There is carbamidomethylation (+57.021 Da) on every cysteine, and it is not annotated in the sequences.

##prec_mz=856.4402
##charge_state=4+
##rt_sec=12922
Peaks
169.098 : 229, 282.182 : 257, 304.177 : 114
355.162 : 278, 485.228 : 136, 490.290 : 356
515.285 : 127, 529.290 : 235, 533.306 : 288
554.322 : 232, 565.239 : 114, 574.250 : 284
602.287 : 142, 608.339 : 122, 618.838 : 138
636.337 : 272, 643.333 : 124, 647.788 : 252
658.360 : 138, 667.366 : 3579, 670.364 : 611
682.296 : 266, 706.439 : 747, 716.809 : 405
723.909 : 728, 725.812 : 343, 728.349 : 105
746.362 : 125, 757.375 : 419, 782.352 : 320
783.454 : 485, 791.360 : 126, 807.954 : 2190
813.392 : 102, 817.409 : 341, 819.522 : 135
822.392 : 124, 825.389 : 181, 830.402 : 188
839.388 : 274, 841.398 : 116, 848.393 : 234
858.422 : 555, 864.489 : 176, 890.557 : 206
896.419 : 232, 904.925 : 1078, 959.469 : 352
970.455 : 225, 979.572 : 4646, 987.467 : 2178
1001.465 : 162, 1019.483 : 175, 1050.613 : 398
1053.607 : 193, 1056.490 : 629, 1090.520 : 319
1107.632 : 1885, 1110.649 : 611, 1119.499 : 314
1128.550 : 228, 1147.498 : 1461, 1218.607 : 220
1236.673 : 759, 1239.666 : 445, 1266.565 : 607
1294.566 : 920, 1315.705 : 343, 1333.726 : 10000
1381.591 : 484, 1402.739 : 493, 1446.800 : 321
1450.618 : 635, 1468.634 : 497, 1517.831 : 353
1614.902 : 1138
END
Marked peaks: y5+ (533.31); y6+ +H (670.36); y7+ +L (783.45); y9+ +PV (979.57); y9++ (490.29); y10+ +A (1050.61); y11+ +G (1107.63); y11++ (554.32); y12+ +E (1236.67); y12++ (618.84); y13+ +P (1333.73); y13++ (667.37); y14+ +L (1446.80); y14++ (723.91); y16+ +PA (1614.90); y16++ (807.95); y17++ +L (864.49); y31++++ (817.41); b2+ +RF (304.18); b4+ +PQ (529.29); b6+ +GG (643.33); b7+ +N (757.38); b8+ +T (858.42); b9+ +E (987.47); b10+ +C (1147.50); b10++ (574.25); b11+ +F (1294.57); b11++ (647.79); b12+ +S (1381.59); b13+ +S (1468.63); b14++ +L (791.36); b16++ +NL (904.93); y13-H2O+ (1315.71); y13-H2O++ (658.36); b8-NH3+ (841.40); b9-H2O++ (485.23); b12-H2O++ (682.30); b13-H2O+ (1450.62); b13-H2O++ (725.81); b14-H2O++ (782.35); b16-NH3++ (896.42); a9+ (959.47); a10+ (1119.50); a11+ (1266.57); int(PA) (169.10); int(LPA) (282.18); int(PEGA) (355.16)
Ranked matches: {"RFPQGGNTECFSSLNLPALPEGAPVLHSTAVR": 0.99}
Theoretical neutral mass: 3421.7201 Da; Explained intensity: 84%; Backbone bonds with an ion: 23 of 31; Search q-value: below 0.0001; Order taken from the database: P3-Q4, P17-A18, P24-V25, S28-R32

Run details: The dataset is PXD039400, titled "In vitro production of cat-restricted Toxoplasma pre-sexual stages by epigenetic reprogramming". Organisms in this study: Homo sapiens and Toxoplasma gondii RH. Sample conditions: strain: RH AP2XII-1 mAID / AP2XI-2 mAID; material: infected human foreskin fibroblast cells; genotype: AP2XII-1 and AP2XI-2 conditional double knockdown (auxin-inducible degron); treatment: indole-3-acetic acid (AP2 depletion); time: 48 h; medium: DMEM with 10% fetal bovine serum. Proteins were cut into peptides with trypsin. Instrument: Q Exactive HF.